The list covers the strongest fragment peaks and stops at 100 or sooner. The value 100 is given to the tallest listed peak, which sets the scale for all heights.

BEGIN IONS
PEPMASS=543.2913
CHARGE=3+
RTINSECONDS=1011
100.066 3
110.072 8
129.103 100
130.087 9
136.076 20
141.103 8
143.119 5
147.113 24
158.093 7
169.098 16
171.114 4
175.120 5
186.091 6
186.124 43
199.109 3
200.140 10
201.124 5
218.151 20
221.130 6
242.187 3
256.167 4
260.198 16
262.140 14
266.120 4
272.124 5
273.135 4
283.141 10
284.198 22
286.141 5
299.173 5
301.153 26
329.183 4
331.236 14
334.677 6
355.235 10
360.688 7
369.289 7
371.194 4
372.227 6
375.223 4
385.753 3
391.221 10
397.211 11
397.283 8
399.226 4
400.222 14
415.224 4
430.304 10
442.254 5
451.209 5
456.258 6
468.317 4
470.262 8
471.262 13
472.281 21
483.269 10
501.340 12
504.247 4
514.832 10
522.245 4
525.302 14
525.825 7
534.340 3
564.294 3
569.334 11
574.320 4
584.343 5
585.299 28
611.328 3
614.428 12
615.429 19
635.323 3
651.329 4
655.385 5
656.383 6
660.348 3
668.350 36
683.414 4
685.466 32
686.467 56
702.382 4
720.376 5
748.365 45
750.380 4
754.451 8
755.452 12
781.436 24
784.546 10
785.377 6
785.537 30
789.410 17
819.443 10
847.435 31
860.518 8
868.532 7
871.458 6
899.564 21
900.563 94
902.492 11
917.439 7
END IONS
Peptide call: ARLDEYVIGQHQAK - 0.99
Mods: none; Chemical formula: C71H114N22O22; Theoretical neutral mass: 1626.8478 Da; Precursor error: +2.6 ppm; Bonds covered: 9 of 13; Source protein: ATP-dependent Clp protease ATP-binding subunit ClpX (clpX, Q72CE7); Species: Nitratidesulfovibrio vulgaris; Neutral mass: 1626.852 Da
Ion assignments: 110.07 [imm. H]; 129.10 [y1-H2O]; 130.09 [y1-NH3]; 136.08 [imm. Y]; 147.11 [y1]; 200.14 [y2-H2O]; 201.12 [y2-NH3]; 218.15 [y2]; 299.17 [internal IGQ]; 329.18 [y3-NH3]; 334.68 [y6^2]; 391.22 [y7^2]; 451.21 [internal GQHQ]; 456.26 [b4]; 483.27 [y4]; 564.29 [b10-H2O^2]; 585.30 [b5]; 611.33 [y5]; 635.32 [y11-H2O^2]; 651.33 [y6-NH3]; 668.35 [y6]; 748.37 [b6]; 781.44 [y7]; 819.44 [a7]; 847.44 [b7]
Apparently also in the isolation window: GKDVAIAVIAK (2+), giving 186.12 [b2]; 301.15 [b3]; 331.24 [y3]; 400.22 [b4]; 430.30 [y4]; 501.34 [y5]; 584.34 [b6]; 614.43 [y6]; 655.39 [b7]; 685.47 [y7]; 754.45 [b8]; 899.56 [y9]

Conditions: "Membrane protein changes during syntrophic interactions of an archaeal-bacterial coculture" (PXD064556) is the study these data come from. The study covers Nitratidesulfovibrio vulgaris str. Hildenborough and Methanococcus maripaludis S2. Sample conditions: material: whole cells; medium: CCMA medium, anaerobic, 37 °C; time: stationary phase. Cleavage enzyme: trypsin. Note that the data were acquired on Orbitrap Exploris 480 with HCD fragmentation.